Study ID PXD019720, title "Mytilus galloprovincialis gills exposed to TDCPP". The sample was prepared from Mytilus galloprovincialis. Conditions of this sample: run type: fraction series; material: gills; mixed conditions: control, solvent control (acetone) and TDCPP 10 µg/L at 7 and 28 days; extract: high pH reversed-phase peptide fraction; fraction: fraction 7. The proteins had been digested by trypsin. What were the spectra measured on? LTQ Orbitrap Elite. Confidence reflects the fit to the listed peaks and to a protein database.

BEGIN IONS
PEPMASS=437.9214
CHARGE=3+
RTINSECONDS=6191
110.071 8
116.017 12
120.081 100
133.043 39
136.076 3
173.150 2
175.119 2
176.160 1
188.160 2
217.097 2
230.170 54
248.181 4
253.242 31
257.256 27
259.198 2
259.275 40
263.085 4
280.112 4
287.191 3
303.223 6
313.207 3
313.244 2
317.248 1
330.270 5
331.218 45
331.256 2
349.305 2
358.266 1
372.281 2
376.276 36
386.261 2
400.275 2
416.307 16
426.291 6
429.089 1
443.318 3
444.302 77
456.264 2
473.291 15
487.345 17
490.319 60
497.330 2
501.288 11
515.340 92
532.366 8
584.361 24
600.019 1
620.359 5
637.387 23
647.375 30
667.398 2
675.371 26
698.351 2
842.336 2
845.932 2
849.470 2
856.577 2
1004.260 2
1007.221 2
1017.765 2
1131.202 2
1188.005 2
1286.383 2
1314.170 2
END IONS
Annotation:
y1 +K(tmt): 376.276
y2 +N: 490.319
y3 +F: 637.387
b1 +(tmt)-T: 331.218
b2 +L: 444.302
b3 +A: 515.340
b4 +C(cam): 675.371
y1-H2O: 358.266
y2-NH3: 473.291
y3-NH3: 620.359
b2-H2O: 426.291
b3-H2O: 497.330
a1: 303.223
a2: 416.307
a3: 487.345
a4: 647.375
immonium F: 120.081
immonium C(cam): 133.043
whole tag: 230.170
ID: (tmt)-TLAC(cam)FNK(tmt) [0.99]
Modified residues: a TMT 6/10/11-plex tag on the N-terminus, carbamidomethylation on C4 and a TMT 6/10/11-plex tag on K7
Molecular formula: C53[13C]8H100N12[15N]2O15S
Error: +0.1 ppm
Bond coverage: 6 of 6
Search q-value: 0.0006